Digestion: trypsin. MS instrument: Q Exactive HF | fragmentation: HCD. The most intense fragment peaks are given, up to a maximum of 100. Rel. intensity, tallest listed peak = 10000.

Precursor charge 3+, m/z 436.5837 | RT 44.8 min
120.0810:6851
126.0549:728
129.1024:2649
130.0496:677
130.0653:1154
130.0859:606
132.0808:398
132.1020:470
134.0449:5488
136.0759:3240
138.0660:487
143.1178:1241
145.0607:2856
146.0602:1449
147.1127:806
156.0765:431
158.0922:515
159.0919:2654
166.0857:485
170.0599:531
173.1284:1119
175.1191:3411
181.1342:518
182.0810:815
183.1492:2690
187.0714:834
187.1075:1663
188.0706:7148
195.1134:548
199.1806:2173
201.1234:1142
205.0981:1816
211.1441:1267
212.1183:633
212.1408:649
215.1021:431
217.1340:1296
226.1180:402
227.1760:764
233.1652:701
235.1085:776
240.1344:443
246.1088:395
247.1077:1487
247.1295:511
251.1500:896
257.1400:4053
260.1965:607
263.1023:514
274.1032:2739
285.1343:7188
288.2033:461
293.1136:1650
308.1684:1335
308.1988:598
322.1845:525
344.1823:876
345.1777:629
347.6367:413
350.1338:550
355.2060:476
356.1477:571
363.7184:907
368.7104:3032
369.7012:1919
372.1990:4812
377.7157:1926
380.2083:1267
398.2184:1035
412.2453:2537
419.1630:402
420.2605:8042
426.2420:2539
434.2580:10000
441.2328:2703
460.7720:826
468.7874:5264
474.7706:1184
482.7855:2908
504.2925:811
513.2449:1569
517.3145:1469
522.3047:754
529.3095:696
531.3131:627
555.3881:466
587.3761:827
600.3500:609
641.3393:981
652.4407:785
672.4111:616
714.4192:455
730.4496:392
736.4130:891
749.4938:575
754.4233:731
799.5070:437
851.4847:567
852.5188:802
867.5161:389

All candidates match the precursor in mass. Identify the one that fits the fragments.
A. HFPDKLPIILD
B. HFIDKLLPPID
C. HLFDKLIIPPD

HFIDKLLPPID, labeled B.

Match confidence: confident
Labelled peaks: 134.0449 = y1, 247.1295 = y2, 344.1823 = y3, 441.2328 = y4, 285.1343 = b2, 398.2184 = b3, 513.2449 = b4, 641.3393 = b5, 754.4233 = b6, 377.7157 = b6 2+, 867.5161 = b7, 434.2580 = b7 2+, 482.7855 = b8 2+, 531.3131 = b9 2+, 380.2083 = b3-H2O, 736.4130 = b6-H2O, 368.7104 = b6-H2O 2+, 522.3047 = b9-H2O 2+, 257.1400 = a2, 308.1988 = internal LPP, 120.0810 = F immonium